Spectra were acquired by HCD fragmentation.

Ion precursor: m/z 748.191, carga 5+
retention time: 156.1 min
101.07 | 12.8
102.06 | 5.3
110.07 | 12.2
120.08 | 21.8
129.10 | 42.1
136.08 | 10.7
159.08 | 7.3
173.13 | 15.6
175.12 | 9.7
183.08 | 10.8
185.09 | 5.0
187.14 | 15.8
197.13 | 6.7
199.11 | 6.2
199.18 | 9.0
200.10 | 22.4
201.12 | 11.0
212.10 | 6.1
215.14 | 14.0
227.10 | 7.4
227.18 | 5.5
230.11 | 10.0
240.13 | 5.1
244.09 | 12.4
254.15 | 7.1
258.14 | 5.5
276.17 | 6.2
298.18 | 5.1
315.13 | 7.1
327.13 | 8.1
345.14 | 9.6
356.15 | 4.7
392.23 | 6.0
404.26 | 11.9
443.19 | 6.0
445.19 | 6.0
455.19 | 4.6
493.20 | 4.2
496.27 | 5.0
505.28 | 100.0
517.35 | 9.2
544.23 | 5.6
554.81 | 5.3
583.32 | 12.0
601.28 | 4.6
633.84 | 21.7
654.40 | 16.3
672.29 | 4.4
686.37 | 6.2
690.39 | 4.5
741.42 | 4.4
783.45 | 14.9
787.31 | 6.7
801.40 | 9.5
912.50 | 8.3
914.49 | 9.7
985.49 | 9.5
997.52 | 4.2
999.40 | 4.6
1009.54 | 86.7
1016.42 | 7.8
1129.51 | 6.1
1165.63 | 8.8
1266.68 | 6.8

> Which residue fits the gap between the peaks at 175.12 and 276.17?
The two peaks differ by 101.05; this matches threonine (T), residue mass 101.05.

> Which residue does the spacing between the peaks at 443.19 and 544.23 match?
Subtraction gives 101.04, which matches the residue mass of threonine (T) (101.05).

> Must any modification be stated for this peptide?
None to report.

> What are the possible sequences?
AQDQTQDTQLITVDEKLDITTLTGVPEEHIKTR
Reliability: 99%

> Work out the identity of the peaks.
Q immonium = 101.07 | E immonium = 102.06 | H immonium = 110.07 | internal-TG = 159.08 | internal-TV-CO = 173.13 | y1 = 175.12 | b2-NH3 = 183.08 | internal-IT-CO = 187.14 | internal-VP = 197.13 | internal-PE-CO = 199.11 | internal-LI-CO = 199.18 | b2 = 200.10 | internal-TV = 201.12 | internal-QT-H2O = 212.10 | internal-IT = 215.14 | internal-PE = 227.10 | internal-LI = 227.18 | internal-QT = 230.11 | internal-EK-H2O = 240.13 | internal-QD = 244.09 | internal-GVP = 254.15 | internal-EK = 258.14 | y2 = 276.17 | b3 = 315.13 | internal-DQT-H2O = 327.13 | internal-DQT = 345.14 | internal-PEE = 356.15 | y6²⁺ = 392.23 | y3 = 404.26 | b4 = 443.19 | internal-TVDE = 445.19 | y8-H2O²⁺ = 496.27 | y8²⁺ = 505.28 | y4 = 517.35 | b5 = 544.23 | y9²⁺ = 554.81 | y10²⁺ = 583.32 | y11²⁺ = 633.84 | y5 = 654.40 | b6 = 672.29 | y12²⁺ = 690.39 | y6 = 783.45 | b7 = 787.31 | y7 = 912.50 | b9-NH3 = 999.40 | y8 = 1009.54 | b10 = 1129.51 | y10 = 1165.63 | y11 = 1266.68

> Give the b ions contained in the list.
b2, b3, b4, b5, b6, b7 and b10.